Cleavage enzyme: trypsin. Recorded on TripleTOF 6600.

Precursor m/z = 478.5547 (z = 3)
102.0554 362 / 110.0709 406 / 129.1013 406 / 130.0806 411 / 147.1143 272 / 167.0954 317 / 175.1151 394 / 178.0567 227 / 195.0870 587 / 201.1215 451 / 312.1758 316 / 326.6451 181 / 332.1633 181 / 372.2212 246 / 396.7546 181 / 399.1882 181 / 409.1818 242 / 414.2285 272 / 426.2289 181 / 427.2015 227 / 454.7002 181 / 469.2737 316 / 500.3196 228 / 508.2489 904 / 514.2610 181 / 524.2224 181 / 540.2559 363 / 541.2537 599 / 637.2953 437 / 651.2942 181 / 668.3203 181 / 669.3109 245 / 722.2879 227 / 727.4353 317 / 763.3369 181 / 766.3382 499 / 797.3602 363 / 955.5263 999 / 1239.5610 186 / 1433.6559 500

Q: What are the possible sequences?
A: GHVDVEEQNNHR
Probability correct: 99%

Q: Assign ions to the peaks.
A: 102.0554 [imm. E], 110.0709 [imm. H], 167.0954 [a2], 195.0870 [b2], 312.1758 [y2], 399.1882 [y6^2], 409.1818 [b4], 426.2289 [y3], 454.7002 [y7-18^2], 508.2489 [b5], 540.2559 [y4], 637.2953 [b6], 651.2942 [y5-17], 668.3203 [y5], 766.3382 [b7], 797.3602 [y6], 1239.5610 [y10], 1433.6559 [precursor]